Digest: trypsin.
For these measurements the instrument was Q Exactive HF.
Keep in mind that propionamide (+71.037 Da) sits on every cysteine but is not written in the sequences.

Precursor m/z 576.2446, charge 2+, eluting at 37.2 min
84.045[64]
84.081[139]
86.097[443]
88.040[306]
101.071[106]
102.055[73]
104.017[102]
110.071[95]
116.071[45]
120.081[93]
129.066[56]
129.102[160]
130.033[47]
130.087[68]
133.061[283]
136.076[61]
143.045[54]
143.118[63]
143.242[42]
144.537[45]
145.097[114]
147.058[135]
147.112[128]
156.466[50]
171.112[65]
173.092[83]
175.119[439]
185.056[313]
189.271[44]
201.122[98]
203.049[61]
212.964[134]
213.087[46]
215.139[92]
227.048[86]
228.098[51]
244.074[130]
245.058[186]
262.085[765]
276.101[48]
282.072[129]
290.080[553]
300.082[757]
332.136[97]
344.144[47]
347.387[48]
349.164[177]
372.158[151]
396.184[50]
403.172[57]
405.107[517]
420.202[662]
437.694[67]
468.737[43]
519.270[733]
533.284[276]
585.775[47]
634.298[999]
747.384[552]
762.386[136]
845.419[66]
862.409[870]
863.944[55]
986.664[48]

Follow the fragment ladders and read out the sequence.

The neutral mass calculated from the precursor m/z 576.2446 and charge 2+ is 1150.475 Da.

y ions read from the C-terminal end; the starting point is water plus a proton (19.018):
y1 175.119: +156.101 = R
y2 349.164: +174.045 = C(+71.04)
y3 420.202: +71.038 = A
y4 519.270: +99.068 = V
y5 634.298: +115.028 = D
y6 747.384: +113.086 = L/I
y7 862.409: +115.025 = D
Last y ion to MH+: 289.07 = perhaps C(+71.04) + D (order unknown)

b ladder, starting at 1.007 for a proton, read from the N-terminus:
b2 290.080: +289.073 = perhaps C(+71.04) + D (order unknown)
b3 405.107: +115.027 = D

What the steps support is [289.073]DLDVACR; they leave the rest open. L stands for leucine or isoleucine, which have the same mass.

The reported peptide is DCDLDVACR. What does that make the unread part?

289.073 Da is DC[Propionamide], whose residues add up to 289.073.
Its calculated mass is 1150.475 Da, and the precursor gives 1150.475.

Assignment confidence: very high
Fragment matches:
* 86.097 = Imm-L/I
* 88.040 = a1
* 143.118 = int. VA-CO
* 171.112 = int. VA
* 175.119 = y1
* 262.085 = a2
* 290.080 = b2
* 332.136 = y2-NH3
* 344.144 = int. DLD
* 349.164 = y2
* 403.172 = y3-NH3
* 405.107 = b3
* 420.202 = y3
* 519.270 = y4
* 634.298 = y5
* 747.384 = y6
* 862.409 = y7